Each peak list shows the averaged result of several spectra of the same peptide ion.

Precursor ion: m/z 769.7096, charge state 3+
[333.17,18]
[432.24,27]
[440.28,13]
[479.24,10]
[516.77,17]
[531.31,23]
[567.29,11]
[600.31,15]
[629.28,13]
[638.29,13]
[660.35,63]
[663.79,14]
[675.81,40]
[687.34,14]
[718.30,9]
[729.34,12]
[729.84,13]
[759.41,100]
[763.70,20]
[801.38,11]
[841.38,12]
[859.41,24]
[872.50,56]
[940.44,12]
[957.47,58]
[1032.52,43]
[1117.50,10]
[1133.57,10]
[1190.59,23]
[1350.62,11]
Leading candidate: VLLNC[+57.0215]SGGGVC[+57.0215]GTC[+57.0215]IVEVVEGK [0.99]
Chemical formula: C95H163N27O33S3
Monoisotopic mass: 2306.1069 Da
Bonds covered: 14 of 21
Residues the ladder does not order: V1-N4, G9-V10, E20-K22
Peak labels: 333.17 y(3), 432.24 y(4), 531.31 y(5), 660.35 y(6), 759.41 y(7), 872.50 y(8), 1032.52 y(9), 516.77 y(9)++, 1133.57 y(10), 567.29 y(10)++, 1190.59 y(11), 1350.62 y(12), 675.81 y(12)++, 440.28 b(4), 600.31 b(5), 687.34 b(6), 801.38 b(8), 957.47 b(10), 1117.50 b(11), 841.38 b(9)-NH3, 940.44 b(10)-NH3, 763.70 precursor-H2O+++

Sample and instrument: The biological material was derived from Zea mays. These are CID spectra.